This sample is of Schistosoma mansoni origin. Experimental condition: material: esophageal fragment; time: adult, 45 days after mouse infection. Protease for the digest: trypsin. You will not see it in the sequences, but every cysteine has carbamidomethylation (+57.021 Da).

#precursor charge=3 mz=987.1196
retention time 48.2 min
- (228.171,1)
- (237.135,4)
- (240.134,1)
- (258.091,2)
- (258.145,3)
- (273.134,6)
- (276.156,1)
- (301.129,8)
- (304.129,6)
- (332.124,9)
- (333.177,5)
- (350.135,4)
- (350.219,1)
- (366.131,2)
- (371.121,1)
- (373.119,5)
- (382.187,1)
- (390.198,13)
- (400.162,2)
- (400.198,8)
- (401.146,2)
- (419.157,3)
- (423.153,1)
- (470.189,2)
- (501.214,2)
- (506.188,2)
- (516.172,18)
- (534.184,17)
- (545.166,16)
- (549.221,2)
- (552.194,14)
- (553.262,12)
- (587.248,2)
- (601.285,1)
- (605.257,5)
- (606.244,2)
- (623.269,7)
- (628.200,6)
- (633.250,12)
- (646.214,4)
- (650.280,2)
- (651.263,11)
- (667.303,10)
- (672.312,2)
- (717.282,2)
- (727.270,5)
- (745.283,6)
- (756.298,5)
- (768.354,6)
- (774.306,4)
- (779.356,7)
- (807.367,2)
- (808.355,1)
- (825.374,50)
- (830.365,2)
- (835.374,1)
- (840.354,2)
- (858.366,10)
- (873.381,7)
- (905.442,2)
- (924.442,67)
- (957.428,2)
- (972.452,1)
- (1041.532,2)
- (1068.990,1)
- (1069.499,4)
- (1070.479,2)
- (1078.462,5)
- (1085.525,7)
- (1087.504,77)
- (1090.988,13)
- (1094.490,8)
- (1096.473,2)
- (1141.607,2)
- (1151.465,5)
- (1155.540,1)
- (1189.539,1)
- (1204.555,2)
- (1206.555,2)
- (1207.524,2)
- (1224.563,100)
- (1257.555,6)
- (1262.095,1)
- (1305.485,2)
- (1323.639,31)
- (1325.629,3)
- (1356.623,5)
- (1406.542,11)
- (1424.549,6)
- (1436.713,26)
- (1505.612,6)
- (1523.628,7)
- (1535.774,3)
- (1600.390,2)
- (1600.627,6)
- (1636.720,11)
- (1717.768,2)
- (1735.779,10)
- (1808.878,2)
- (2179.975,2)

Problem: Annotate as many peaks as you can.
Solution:
228.17  int. VK
237.14  int. VH
258.09  int. PC
258.15  y2-H2O
273.13  int. HY-CO
276.16  y2
301.13  int. HY
332.12  b3-H2O
333.18  y3
350.14  b3
350.22  int. IVH
366.13  int. YSD
373.12  int. PCD
390.20  y4
400.20  int. VHY
419.16  b4-H2O
423.15  int. GYSD
501.21  int. KPCD
534.18  b5-H2O
545.17  int. PCDGD
552.19  b5
553.26  y5
623.27  a6
633.25  b6-H2O
646.21  int. PCDGDT
650.28  y6-NH3
651.26  b6
667.30  y6
768.35  y7
779.36  b7
807.37  y8-H2O
808.36  y8-NH3
825.37  y8
924.44  y9
1069.50  y10-H2O
1070.48  y10-NH3
1087.50  y10
1090.99  y20²⁺
1151.47  b10
1206.56  y11-H2O
1224.56  y11
1262.10  y23²⁺
1323.64  y12
1406.54  b13-H2O
1424.55  b13
1436.71  y13
1505.61  b14-H2O
1523.63  b14
1535.77  y14
1636.72  b15
1717.77  b16-H2O
1735.78  b16
1808.88  y17

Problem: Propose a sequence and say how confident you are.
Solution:
1. EGYSDVKPCDGDTVIVHYVGTNYGGEK - 99%

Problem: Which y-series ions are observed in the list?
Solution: y2, y3, y4, y5, y6, y7, y8, y9, y10, y11, y12, y13, y14, y17, y20 and y23.